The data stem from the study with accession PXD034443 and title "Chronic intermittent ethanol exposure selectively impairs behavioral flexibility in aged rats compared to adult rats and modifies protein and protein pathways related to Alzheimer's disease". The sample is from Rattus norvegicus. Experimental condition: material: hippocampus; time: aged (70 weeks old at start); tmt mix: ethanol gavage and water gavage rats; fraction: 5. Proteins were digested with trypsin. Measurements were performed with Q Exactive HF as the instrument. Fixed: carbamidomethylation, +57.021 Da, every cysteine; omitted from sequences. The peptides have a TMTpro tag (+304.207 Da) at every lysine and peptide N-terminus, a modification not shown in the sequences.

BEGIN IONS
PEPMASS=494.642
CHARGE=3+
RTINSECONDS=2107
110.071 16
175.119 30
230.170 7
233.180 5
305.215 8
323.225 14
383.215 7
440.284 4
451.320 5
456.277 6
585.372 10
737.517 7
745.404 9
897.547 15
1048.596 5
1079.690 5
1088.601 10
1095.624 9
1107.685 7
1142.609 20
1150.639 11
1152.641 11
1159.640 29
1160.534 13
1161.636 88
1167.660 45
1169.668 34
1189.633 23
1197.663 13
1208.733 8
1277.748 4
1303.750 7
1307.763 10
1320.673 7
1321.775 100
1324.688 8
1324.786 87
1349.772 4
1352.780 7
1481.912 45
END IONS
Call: KCPLTVR
Reliability: 0.90
Elemental formula: C53[13C]14H118N14[15N]4O16S; Calculated mass: 1480.9045 Da; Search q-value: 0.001; Taxon: Rattus norvegicus; Order not shown by the fragments: P3-L4
What each peak is: 175.119 = y1+, 305.215 = intact tag, 585.372 = y5+, 737.517 = b1+, 745.404 = y6+, 897.547 = b2+, 1079.690 = a4+, 1107.685 = b4+, 1208.733 = b5+, 1481.912 = prec+